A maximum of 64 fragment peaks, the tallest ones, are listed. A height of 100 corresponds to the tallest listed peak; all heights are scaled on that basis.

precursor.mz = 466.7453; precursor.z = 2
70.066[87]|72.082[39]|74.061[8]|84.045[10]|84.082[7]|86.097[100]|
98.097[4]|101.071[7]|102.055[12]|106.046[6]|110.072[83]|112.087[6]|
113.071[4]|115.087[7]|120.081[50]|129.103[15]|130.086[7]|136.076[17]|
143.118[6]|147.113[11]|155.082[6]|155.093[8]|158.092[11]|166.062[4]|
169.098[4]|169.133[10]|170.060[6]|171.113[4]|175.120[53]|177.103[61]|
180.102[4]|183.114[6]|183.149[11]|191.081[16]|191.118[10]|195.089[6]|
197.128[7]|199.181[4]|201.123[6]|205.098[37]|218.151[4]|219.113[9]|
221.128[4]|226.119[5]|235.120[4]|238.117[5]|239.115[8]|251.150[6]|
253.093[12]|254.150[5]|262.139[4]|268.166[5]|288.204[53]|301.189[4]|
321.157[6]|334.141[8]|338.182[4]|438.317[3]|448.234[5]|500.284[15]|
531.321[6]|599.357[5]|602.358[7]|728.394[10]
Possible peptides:
* GFEVPDLR [98%]
Share of listed intensity explained: 60%
Source protein: DUF5107 domain-containing protein (SRIMR7_07075, A0ABY3YV89)
Protein's organism: Streptomyces rimosus
Measured neutral mass: 931.476 Da
Marked peaks: 175.12 [y1], 288.20 [y2], 500.28 [y4], 599.36 [y5], 728.39 [y6], 205.10 [b2], 334.14 [b3], 158.09 [y1-NH3], 177.10 [a2], 169.13 [int(VP-CO)], 197.13 [int(VP)], 70.07 [imm P], 72.08 [imm V], 84.05 [imm E-H2O], 86.10 [imm L/I], 102.06 [imm E], 112.09 [imm R-NH3], 120.08 [imm F]

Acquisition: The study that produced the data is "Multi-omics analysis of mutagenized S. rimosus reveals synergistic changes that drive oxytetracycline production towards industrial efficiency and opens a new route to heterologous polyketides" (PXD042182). The sample comes from Streptomyces rimosus subsp. rimosus. Sample conditions: material: cells. Protein cleavage by trypsin. The instrument used was Q Exactive HF. These are deconvoluted peaks, so an ion of higher charge, the precursor included, can appear at its 1+ m/z.